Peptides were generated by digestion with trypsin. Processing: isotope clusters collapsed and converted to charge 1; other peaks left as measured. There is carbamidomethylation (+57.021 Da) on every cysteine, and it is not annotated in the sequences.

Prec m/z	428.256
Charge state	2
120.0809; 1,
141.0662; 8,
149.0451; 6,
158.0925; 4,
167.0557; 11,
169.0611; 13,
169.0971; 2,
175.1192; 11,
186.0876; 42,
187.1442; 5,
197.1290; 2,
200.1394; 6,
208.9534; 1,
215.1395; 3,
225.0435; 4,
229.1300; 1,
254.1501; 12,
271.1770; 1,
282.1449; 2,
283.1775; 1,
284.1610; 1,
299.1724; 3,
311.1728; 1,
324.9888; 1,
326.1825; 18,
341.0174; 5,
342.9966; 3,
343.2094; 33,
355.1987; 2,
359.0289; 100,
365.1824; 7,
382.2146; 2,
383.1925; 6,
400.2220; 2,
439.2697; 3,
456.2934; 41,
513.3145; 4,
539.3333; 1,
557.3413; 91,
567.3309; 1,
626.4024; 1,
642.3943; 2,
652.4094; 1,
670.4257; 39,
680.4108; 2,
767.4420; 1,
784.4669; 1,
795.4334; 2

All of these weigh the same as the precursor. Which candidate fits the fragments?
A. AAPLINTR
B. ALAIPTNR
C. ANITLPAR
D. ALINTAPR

Option C. Looking at matched b and y ions, we get 2 for A, 2 for B, 9 for C and 3 for D.

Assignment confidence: firm
Fragment matches: 158.0925 = a2, 169.0611 = b2-17, 169.0971 = internal-PA, 175.1192 = y1, 186.0876 = b2, 187.1442 = internal-IT-28, 197.1290 = internal-IT-18, 215.1395 = internal-IT, 229.1300 = y2-17, 271.1770 = a3, 282.1449 = b3-17, 299.1724 = b3, 326.1825 = y3-17, 343.2094 = y3, 383.1925 = b4-17, 400.2220 = b4, 439.2697 = y4-17, 456.2934 = y4, 539.3333 = y5-18, 557.3413 = y5, 652.4094 = y6-18, 670.4257 = y6, 767.4420 = y7-17, 784.4669 = y7